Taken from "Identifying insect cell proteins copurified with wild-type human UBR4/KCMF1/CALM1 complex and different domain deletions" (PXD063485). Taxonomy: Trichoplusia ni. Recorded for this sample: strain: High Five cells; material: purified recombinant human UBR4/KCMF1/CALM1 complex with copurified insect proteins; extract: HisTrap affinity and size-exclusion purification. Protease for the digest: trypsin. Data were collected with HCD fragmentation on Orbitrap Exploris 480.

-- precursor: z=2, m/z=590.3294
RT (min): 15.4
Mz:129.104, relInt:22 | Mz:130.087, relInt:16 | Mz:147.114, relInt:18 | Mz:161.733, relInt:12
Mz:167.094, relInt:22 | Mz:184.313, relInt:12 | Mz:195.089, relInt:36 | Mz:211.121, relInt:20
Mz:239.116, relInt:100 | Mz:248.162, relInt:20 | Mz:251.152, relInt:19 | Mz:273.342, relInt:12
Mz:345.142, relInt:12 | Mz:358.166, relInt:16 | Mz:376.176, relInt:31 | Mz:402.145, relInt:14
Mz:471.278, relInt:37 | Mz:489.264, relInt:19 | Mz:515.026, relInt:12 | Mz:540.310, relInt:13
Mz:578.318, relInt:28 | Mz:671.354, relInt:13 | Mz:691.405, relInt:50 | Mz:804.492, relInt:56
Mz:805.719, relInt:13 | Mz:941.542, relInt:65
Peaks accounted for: {"147.114": "y1+ +K", "248.162": "y2+ +T", "578.318": "y5+ +TQT", "691.405": "y6+ +I", "804.492": "y7+ +L", "941.542": "y8+ +H", "471.278": "y8++", "239.116": "b2+ +TH", "376.176": "b3+ +H", "489.264": "b4+ +L", "129.104": "y1-H2O+", "130.087": "y1-NH3+", "358.166": "b3-H2O+", "211.121": "a2+", "251.152": "HL internal"}
Sequence: THHLITQTTK - 0.99
Modified residues: none; Formula: C51H86N16O16; Calculated mass: 1178.6408 Da; Precursor error: +2.9 ppm; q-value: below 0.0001; Source protein: Conserved oligomeric Golgi complex subunit 6 (LOC113493469, A0A7E5VG51); Species: Trichoplusia ni